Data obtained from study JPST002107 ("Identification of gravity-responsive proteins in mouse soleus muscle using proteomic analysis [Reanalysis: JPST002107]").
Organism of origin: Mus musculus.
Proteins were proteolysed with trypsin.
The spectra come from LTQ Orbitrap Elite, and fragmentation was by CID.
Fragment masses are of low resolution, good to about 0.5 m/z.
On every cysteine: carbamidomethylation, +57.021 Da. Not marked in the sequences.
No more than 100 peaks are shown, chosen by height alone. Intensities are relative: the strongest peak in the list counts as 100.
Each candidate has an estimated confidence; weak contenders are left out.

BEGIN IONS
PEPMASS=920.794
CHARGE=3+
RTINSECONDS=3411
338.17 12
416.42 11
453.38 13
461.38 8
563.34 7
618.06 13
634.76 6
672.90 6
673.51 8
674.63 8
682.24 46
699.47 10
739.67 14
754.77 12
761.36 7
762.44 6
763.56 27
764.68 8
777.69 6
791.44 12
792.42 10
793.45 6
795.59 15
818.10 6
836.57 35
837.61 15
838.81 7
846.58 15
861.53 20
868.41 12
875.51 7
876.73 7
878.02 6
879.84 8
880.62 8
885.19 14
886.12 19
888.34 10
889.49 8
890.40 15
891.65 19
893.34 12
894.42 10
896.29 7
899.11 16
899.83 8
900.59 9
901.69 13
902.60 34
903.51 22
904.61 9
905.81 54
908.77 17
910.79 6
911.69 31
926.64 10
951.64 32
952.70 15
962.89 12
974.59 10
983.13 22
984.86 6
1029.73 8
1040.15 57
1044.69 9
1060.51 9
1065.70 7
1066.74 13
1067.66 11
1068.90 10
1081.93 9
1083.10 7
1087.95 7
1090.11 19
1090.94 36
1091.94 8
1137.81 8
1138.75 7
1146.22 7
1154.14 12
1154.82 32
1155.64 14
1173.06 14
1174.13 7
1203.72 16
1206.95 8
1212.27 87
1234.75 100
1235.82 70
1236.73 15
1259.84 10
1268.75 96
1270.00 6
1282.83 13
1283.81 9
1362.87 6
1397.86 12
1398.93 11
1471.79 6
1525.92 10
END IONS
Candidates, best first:
  SHIDKTLMLN(+0.98)EDKPADDYSAVLQR (65%)
Measured neutral mass: 2759.360 Da
What each peak is: 1234.75 (y11), 1268.75 (y22++), 1212.27 (y21++), 1235.82 (y11 isotope), 1040.15 (y18++), 905.81 (b16++), 682.24 (y12++), 1090.94 (y19++), 836.57 (y7), 951.64 (y8), 1154.82 (y20++), 861.53 (y15++), 795.59 (b7), 952.70 (y8 isotope), 837.61 (y7 isotope), 1173.06 (b21++), 739.67 (y13++), 618.06 (y11++), 1066.74 (y9), 453.38 (b4), 338.17 (b3), 1067.66 (y9 isotope), 416.42 (y3), 926.64 (b8), 974.59 (y17-H2O++), 1044.69 (b18++), 673.51 (y6), 563.34 (b5-H2O), 1362.87 (y12)